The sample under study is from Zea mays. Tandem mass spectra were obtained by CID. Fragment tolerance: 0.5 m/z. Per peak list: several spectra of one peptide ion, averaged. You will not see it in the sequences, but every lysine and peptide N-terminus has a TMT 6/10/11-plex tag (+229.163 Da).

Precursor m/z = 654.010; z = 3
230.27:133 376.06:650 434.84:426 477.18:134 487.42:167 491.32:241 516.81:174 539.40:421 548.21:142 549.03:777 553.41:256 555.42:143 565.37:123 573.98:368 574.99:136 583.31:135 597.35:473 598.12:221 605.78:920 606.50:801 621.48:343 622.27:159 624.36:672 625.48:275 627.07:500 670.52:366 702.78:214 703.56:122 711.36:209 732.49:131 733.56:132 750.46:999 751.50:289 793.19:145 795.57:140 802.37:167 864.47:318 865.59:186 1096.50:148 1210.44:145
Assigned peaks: 539.40 is y2+ +YK, 750.46 is y4+ +PN, 864.47 is y5+ +N, 553.41 is b2+ +WH, 624.36 is b3+ +A, 434.84 is b5++ +PM[Oxidation], 491.32 is b6++ +I, 1096.50 is b7+ +D, 549.03 is b7++, 605.78 is b8++ +N, 711.36 is b10++ +PN, 793.19 is b11++ +Y, 732.49 is y4-H2O+, 625.48 is b3+ M+1, 751.50 is y4+ M+1, 865.59 is y5+ M+1
Possible peptides:
1. WHAPM[Oxidation]IDNPNYK: 99%
Elemental formula: C84[13C]8H136N20[15N]2O23S | Monoisotopic mass: 1959.0078 Da | Explained intensity: 51% | Bonds covered: 8 of 11 | Residues whose order the peaks leave open: W1-H2, P4-M5, P9-N10